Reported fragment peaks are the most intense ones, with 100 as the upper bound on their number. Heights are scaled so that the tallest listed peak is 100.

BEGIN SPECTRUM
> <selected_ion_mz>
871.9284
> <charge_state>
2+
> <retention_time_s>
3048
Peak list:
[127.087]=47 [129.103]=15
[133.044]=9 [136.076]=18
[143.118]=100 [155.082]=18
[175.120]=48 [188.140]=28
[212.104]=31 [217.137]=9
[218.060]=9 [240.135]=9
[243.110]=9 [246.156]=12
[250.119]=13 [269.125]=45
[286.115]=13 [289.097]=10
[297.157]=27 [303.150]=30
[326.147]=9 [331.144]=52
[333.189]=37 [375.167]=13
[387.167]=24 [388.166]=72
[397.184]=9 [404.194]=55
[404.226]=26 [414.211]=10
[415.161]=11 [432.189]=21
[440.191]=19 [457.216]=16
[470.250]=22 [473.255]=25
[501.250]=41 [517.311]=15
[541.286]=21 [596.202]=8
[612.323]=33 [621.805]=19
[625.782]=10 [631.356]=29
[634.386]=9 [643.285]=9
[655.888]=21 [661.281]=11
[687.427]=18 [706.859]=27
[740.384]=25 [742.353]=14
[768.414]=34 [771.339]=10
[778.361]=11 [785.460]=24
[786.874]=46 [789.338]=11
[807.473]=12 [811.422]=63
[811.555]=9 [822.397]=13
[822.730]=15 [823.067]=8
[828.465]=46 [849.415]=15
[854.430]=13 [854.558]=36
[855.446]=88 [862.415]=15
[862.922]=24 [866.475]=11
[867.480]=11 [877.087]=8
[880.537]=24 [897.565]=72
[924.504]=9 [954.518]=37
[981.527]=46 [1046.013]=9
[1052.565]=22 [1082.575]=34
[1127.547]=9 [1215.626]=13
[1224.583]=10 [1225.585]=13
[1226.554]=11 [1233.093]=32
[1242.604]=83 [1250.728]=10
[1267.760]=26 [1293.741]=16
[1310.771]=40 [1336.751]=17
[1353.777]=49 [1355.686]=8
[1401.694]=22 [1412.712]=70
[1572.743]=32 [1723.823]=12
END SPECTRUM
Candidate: [Carbamidomethyl]-IC[Carbamidomethyl]GIC[Carbamidomethyl]QVSHNLASAR [90%]
PTMs: carbamidomethylation on the N-terminus, carbamidomethylation on C2 and carbamidomethylation on C5 | Chemical formula: C70H119N25O23S2 | Calculated mass: 1741.8352 Da | Explained intensity: 44% | Observed mass: 1741.842 Da | Order not fixed by the main ion series: none
Ion assignments: immonium C(cam) 133.044 | a1 143.118 | y1 175.120 | internal-C[Carbamidomethyl]G 218.060 | y2 246.156 | internal-C[Carbamidomethyl]Q 289.097 | a2 303.150 | b2 331.144 | y3 333.189 | b3 388.166 | y4 404.226 | a4 473.255 | b4 501.250 | y5 517.311 | y11²⁺ 621.805 | y6 631.356 | b5 661.281 | y13²⁺ 706.859 | y7 768.414 | y14-NH3²⁺ 778.361 | y14²⁺ 786.874 | b6 789.338 | y8 855.446 | parent-H2O²⁺ 862.922 | y9 954.518 | y10 1082.575 | y11-H2O 1224.583 | y11-NH3 1225.585 | b10 1226.554 | y11 1242.604 | y12 1355.686 | y13 1412.712 | y14 1572.743

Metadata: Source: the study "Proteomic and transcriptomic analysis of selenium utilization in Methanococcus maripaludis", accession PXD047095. The sample material stems from Methanococcus maripaludis. Sample conditions: strain: JJ (DSM 2067); genome: CP026606; material: cells; medium: McSe medium. Peptides were generated by digestion with trypsin. MS instrument: Q Exactive | fragmentation: HCD.